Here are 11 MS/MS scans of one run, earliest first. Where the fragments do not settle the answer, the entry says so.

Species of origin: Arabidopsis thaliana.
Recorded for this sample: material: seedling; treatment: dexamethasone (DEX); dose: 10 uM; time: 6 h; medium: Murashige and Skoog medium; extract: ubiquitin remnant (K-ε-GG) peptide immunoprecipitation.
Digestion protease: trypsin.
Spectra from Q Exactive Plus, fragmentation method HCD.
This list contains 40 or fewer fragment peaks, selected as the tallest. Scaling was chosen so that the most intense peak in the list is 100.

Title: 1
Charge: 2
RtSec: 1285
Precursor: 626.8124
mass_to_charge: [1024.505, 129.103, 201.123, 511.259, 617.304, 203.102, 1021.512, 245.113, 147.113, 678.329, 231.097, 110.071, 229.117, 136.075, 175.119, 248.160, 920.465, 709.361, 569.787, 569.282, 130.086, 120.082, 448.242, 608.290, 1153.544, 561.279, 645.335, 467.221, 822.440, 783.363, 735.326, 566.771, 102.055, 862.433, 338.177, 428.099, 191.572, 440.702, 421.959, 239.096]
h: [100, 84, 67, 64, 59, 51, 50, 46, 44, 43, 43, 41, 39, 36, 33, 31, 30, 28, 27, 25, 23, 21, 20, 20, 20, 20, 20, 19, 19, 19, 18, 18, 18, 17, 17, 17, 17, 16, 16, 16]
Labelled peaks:
175.119 → y1 +R
338.177 → y2 +Y
467.221 → y3 +E
709.361 → y4 +K[+114.0429]
822.440 → y5 +I
1024.505 → y7 +SD
1153.544 → y8 +E
229.117 → b2 +VE
920.465 → y6-NH3
201.123 → a2
102.055 → imm. E
136.075 → imm. Y
Match: VESDIK[+114.0429]EYR, probability 99%
Intensity explained: 33%
Protein match: At1g18720/F6A14_17 (At1g18720, Q9M9U3)
Protein positions: 188-196
Protein's organism: Arabidopsis thaliana
Residues the ladder does not order: S3-D4

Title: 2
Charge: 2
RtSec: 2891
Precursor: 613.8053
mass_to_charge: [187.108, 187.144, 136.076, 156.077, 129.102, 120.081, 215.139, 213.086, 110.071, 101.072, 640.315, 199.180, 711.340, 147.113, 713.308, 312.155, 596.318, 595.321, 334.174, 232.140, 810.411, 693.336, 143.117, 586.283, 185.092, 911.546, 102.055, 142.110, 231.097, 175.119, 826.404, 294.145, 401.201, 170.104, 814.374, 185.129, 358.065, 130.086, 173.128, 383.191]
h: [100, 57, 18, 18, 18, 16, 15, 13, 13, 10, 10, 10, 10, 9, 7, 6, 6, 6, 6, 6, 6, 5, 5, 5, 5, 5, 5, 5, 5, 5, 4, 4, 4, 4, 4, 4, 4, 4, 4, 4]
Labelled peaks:
187.108 → y2 +PA
334.174 → y3 +F
826.404 → y6 +K[+114.0429]YS
231.097 → b2 +ET
401.201 → b4 +VA
213.086 → b2-H2O
312.155 → b3-H2O
383.191 → b4-H2O
102.055 → a1
120.081 → imm. F
136.076 → imm. Y
Match: ETVAK[+114.0429]YSFPA, probability 90%
Intensity explained: 41%
Protein match: Glutathione S-transferase F9 (GSTF9, O80852)
Protein positions: 206-215
Protein's organism: Arabidopsis thaliana
Residues the ladder does not order: E1-T2, V3-A4, K5-S7, P9-A10

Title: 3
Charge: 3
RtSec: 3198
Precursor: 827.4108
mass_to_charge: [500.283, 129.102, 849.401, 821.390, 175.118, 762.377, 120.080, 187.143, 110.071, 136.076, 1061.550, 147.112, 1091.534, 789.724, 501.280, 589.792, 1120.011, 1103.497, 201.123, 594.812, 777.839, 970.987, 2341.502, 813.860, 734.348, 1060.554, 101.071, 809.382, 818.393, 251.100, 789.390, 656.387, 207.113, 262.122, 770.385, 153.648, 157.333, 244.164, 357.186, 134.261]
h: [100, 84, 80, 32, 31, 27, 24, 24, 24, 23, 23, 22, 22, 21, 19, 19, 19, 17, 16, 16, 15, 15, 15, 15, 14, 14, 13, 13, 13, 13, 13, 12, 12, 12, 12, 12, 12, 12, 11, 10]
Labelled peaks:
175.118 → y1 +R
500.283 → y4 +PVE
762.377 → y6 +FD
849.401 → y7 +S
1091.534 → y8 +K[+114.0429]
589.792 → y9++ +S
734.348 → y12++ +SSD
777.839 → y13++ +S
1120.011 → y20++
656.387 → b6
821.390 → precursor-H2O+++
101.071 → imm. Q
120.080 → imm. F
Match: KITAELQAASSSDSK[+114.0429]SFDPVER, probability 90%
Intensity explained: 45%
Residues the ladder does not order: K1-I2, T3-L6, Q7-A9, S11-D13, F17-D18, P19-E21

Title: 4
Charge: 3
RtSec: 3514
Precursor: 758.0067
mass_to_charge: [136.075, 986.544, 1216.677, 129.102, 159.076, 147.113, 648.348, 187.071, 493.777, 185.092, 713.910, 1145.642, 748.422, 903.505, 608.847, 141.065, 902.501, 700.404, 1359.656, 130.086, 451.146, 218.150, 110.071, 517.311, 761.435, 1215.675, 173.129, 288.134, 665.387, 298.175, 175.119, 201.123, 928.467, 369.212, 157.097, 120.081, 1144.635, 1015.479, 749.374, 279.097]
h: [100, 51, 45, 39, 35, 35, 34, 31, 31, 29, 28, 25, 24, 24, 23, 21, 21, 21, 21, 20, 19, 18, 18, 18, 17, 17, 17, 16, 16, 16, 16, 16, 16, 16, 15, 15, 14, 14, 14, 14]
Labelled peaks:
147.113 → y1 +K
517.311 → y3 +K[+114.0429]Q
648.348 → y4 +M
761.435 → y5 +I
986.544 → y7 +PQ
493.777 → y7++
1359.656 → y10 +EED
187.071 → b2 +GE
129.102 → y1-H2O
130.086 → y1-NH3
159.076 → a2
279.097 → int(YD)
451.146 → int(YDGD)
136.075 → imm. Y
Match: GEYDGDYIEEDPQIMK[+114.0429]QK, probability 90%
Intensity explained: 47%
Residues the ladder does not order: G1-E2, Y3-I8, E9-D11, P12-Q13, K16-Q17

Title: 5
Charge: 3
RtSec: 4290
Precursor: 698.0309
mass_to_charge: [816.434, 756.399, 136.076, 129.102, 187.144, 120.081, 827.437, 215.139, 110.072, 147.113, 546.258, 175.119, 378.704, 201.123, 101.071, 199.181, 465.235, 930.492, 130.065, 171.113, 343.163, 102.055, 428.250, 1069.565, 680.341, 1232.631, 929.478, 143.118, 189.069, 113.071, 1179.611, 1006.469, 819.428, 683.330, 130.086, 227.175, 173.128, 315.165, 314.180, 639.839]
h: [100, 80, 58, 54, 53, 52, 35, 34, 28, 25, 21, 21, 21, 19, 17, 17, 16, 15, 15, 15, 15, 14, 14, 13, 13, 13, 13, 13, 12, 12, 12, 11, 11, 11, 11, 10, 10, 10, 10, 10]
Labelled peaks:
175.119 → y1 +R
546.258 → y5
756.399 → y7 +PL
378.704 → y7++
827.437 → y8 +A
1069.565 → y9 +K[+114.0429]
1232.631 → y10 +Y
171.113 → b2 +IG
143.118 → a2
343.163 → int(GEGV)
101.071 → imm. Q
102.055 → imm. E
120.081 → imm. F
136.076 → imm. Y
Match: IGEGVFGTVYK[+114.0429]APLGEQGR, probability 90%
Intensity explained: 42%
Residues the ladder does not order: I1-G2, E3-V9, P13-L14, G15-G18

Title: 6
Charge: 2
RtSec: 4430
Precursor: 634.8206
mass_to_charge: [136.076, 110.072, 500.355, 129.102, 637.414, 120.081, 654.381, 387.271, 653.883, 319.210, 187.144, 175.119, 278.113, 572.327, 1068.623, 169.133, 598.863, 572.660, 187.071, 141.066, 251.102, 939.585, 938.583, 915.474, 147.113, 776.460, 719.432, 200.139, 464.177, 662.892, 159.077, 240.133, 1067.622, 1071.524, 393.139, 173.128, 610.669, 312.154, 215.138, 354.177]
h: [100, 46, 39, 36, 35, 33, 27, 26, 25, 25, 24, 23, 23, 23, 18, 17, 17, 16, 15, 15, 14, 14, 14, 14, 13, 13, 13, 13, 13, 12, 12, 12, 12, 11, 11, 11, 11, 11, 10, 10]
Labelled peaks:
147.113 → y1 +K
915.474 → y7
354.177 → b2 +[-17.0265]-QK[+114.0429]
129.102 → y1-H2O
120.081 → imm. F
Match: [-17.0265]-QK[+114.0429]FIDM[+15.9949]VFK, probability 90%
Intensity explained: 13%
Residues the ladder does not order: Q1-K2, F3-F8

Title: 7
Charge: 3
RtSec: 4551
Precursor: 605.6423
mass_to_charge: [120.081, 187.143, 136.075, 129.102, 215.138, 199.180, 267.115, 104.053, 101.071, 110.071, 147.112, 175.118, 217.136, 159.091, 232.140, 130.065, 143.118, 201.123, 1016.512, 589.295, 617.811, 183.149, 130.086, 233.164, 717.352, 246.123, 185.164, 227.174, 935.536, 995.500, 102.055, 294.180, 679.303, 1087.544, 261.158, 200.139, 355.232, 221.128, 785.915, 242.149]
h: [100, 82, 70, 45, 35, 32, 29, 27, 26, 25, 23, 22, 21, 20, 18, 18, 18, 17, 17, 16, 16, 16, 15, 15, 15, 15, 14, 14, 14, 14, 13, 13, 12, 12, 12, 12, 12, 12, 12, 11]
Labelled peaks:
147.112 → y1 +K
294.180 → y2 +F
935.536 → y8
129.102 → y1-H2O
130.086 → y1-NH3
267.115 → a2
102.055 → imm. E
104.053 → imm. M
120.081 → imm. F
136.075 → imm. Y
Match: MYEVK[+114.0429]DPNAIFVFK, probability 60%; or another sequence or form, probability 40%

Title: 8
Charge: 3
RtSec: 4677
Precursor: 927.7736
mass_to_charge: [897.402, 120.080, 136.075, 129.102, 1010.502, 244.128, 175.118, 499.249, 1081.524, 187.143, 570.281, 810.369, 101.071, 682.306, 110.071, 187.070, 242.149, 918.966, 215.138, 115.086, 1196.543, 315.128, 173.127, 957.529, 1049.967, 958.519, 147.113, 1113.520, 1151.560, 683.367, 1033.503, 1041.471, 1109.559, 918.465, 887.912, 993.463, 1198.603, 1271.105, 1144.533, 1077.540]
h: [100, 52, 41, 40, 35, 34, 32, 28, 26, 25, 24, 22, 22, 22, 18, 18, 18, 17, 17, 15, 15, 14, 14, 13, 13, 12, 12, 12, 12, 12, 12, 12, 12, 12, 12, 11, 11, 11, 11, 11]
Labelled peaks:
175.118 → y1 +R
682.306 → y5
810.369 → y6 +Q
897.402 → y7 +S
1081.524 → y9 +AI
1196.543 → y10 +D
1049.967 → y18++
187.070 → b2 +DA
499.249 → b5 +AQL
570.281 → b6 +A
683.367 → b7 +L
993.463 → y8-NH3
1041.471 → y18-NH3++
242.149 → int(QL)
315.128 → int(ADQ)
101.071 → imm. Q
136.075 → imm. Y
Match: DAAQLALK[+114.0429]GMASADQDAISQSEYQR, probability 90%
Intensity explained: 51%
Residues the ladder does not order: D1-A2, A3-L5, K8-Q15, A17-I18, S21-Q24

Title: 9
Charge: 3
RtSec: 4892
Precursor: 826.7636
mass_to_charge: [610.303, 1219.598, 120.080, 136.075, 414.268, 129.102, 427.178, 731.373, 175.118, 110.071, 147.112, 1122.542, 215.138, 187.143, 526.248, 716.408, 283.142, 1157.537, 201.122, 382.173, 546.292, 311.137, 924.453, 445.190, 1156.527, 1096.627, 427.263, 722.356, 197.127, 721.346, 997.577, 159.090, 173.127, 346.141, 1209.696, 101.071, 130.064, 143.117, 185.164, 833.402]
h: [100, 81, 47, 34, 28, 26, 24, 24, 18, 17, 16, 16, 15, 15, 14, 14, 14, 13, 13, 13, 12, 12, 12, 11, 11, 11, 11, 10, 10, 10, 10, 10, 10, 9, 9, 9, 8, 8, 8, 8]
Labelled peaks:
175.118 → y1 +R
546.292 → y5
924.453 → y8 +SQY
1122.542 → y10 +PT
1219.598 → y11 +P
610.303 → y11++
731.373 → y12++ +K[+114.0429]
445.190 → b4
833.402 → b8
722.356 → y12-H2O++
427.178 → b4-H2O
526.248 → b5-H2O
173.127 → int(TV-CO)
187.143 → int(IT-CO)
197.127 → int(IT-H2O)
201.122 → int(TV)
215.138 → int(IT)
427.263 → int(LAK[+114.0429])
101.071 → imm. Q
120.080 → imm. F
136.075 → imm. Y
Match: DDITVFAALAK[+114.0429]PPTSQYVNASR, probability 90%
Intensity explained: 67%
Residues the ladder does not order: D1-T4, V5-A8, L9-A10, P13-T14, S15-Y17, V18-S21

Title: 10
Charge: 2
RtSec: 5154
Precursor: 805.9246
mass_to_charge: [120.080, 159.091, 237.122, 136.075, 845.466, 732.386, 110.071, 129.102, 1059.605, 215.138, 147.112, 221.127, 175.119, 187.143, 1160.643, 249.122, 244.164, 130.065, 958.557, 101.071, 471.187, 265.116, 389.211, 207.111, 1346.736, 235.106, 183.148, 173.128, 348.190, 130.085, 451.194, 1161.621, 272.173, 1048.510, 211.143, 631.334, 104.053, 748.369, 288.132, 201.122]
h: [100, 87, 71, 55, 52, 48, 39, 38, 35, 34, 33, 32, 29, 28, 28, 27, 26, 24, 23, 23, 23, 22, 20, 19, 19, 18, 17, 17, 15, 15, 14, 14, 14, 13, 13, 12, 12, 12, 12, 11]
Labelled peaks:
147.112 → y1 +K
389.211 → y3 +NQ
631.334 → y5 +EI
732.386 → y6 +T
845.466 → y7 +I
958.557 → y8 +L
1059.605 → y9 +T
1160.643 → y10 +T
1346.736 → y11 +W
265.116 → b2 +TY
451.194 → b3 +W
129.102 → y1-H2O
130.085 → y1-NH3
748.369 → b6-H2O
237.122 → a2
187.143 → int(TL-CO)
215.138 → int(TL)
288.132 → int(WT)
101.071 → imm. Q
136.075 → imm. Y
159.091 → imm. W
Match: TYWTTLITEINQK, probability 99%
Intensity explained: 59%
Residues the ladder does not order: T1-Y2, E9-I10, N11-Q12

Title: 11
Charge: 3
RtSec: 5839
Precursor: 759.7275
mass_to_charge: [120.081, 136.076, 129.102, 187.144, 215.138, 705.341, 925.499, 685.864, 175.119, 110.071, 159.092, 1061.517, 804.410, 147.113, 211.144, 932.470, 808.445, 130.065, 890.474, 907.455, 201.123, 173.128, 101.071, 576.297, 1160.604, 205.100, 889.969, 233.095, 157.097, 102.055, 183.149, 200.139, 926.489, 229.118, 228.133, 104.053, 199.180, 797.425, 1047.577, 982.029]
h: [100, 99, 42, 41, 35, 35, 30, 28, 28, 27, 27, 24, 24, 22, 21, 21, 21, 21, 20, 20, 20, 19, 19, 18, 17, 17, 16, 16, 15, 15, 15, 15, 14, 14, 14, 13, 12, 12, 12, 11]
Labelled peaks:
147.113 → y1 +K
576.297 → y6
705.341 → y7 +E
804.410 → y8 +V
932.470 → y9 +Q
1061.517 → y10 +E
685.864 → y13++ +PLV
233.095 → b2 +TM
907.455 → b8
129.102 → y1-H2O
200.139 → y2-H2O
201.123 → y2-NH3
205.100 → a2
101.071 → imm. Q
102.055 → imm. E
104.053 → imm. M
136.076 → imm. Y
Match: TMLGEVLYPLVEQVEAESAAK, probability 90%
Intensity explained: 45%
Residues the ladder does not order: T1-M2, L3-Y8, P9-V11, A16-A20